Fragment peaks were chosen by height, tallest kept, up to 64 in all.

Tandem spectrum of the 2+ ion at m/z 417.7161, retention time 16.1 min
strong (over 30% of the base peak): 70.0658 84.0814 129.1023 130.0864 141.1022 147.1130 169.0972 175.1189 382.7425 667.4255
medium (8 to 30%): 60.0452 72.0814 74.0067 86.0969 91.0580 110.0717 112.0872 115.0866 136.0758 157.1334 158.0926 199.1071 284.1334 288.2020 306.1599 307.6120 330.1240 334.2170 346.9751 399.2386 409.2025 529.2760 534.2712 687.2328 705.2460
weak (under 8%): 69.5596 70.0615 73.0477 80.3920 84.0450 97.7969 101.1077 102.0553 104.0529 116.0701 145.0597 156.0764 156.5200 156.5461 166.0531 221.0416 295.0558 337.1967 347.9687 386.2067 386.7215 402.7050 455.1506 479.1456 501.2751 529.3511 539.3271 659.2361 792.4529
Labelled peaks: 60.05 is a1; 72.08 is imm V; 84.05 is imm E-H2O; 102.06 is imm E; 104.05 is imm M; 112.09 is imm R-NH3; 145.06 is b2; 158.09 is y1-NH3; 175.12 is y1; 284.13 is b3-NH3; 306.16 is y2; 409.20 is precursor-NH3++; 501.28 is a5; 529.28 is b5; 534.27 is y4
Top hit: SGRVEMR
Probability: 85%
Formula: C32H59N13O11S; Error: -0.1 ppm; Explained intensity: 17%; Bond coverage: 4 of 6; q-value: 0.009; From protein: Kelch-like protein 11 (KLHL11, Q9NVR0); Position in protein: 135-141; Observed mass: 833.418 Da

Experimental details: Sample species: Homo sapiens. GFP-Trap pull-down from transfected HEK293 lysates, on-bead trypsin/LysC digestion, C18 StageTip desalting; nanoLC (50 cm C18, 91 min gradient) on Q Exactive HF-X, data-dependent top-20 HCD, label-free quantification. The enzyme used for digestion was trypsin. Mass spectrometer: Q Exactive HF-X. Fragmentation method: HCD.